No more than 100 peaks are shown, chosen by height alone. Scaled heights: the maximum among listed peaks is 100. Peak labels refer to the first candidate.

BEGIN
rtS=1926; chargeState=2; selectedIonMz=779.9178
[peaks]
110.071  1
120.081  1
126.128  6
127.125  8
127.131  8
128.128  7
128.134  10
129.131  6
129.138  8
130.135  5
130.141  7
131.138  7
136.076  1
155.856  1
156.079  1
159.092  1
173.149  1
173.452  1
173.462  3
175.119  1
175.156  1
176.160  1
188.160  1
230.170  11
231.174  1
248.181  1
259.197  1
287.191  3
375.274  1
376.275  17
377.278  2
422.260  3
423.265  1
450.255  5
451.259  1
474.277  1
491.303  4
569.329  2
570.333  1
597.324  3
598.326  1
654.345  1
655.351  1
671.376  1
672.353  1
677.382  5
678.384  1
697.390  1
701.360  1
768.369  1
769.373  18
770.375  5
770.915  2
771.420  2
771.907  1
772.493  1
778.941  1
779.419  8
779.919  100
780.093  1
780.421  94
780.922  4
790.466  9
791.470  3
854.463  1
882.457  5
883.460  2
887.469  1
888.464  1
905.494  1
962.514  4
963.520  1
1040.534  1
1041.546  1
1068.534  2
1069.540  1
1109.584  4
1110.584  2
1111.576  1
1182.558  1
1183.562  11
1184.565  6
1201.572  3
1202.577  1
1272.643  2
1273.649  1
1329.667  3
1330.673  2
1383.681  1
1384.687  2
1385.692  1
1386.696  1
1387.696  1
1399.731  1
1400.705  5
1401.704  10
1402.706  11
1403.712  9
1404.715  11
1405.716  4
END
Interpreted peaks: y1 376.275, y2 491.303, y3 677.382, y4 790.466, y5 905.494, y6 962.514, y7 1109.584, y8 1272.643, b1 287.191, b2 450.255, b3 597.324, b4 654.345, b5 769.373, b6 882.457, b7 1068.534, b8 1183.562, y2-NH3 474.277, y5-NH3 888.464, a1 259.197, a2 422.260, a3 569.329, a6 854.463, a7 1040.534, parent-H2O++ 770.915, parent++ 779.919, imm. F 120.081, imm. Y 136.076, imm. W 159.092, intact tag 230.170, reporter 126.128, reporter 127.125, reporter 127.131, reporter 128.128, reporter 128.134, reporter 129.131, reporter 129.138, reporter 130.135, reporter 130.141, reporter 131.138, intact tag 13C 231.174, y1 13C 377.278, a2 13C 423.265, b2 13C 451.259, a3 13C 570.333, b3 13C 598.326, b4 13C 655.351, y3 13C 678.384, b5 13C 770.375, parent-H2O++ 13C 771.420, parent++ 13C 780.421, parent++ 13C2 780.922, y4 13C 791.470, b6 13C 883.460, y6 13C 963.520, a7 13C 1041.546, b7 13C 1069.540, y7 13C 1110.584, b8 13C 1184.565, y8 13C 1273.649
Peptide matches:
1. [+229.1629]-GYFGDIWDK[+229.1629], 0.99
Elemental formula: C69[13C]8H109N13[15N]2O19; Calculated monoisotopic mass: 1557.8233 Da; Error: -1.5 ppm; Bonds covered: 8 of 8; Observed mass: 1557.821 Da; Residues the ladder does not order: none

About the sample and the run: Sampled organism(s): Homo sapiens. Conditions of this sample: material: sperm from semen; clinical group: normal. Digestion enzyme: trypsin. The mass spectrometer used was Orbitrap Fusion, with HCD as the fragmentation method.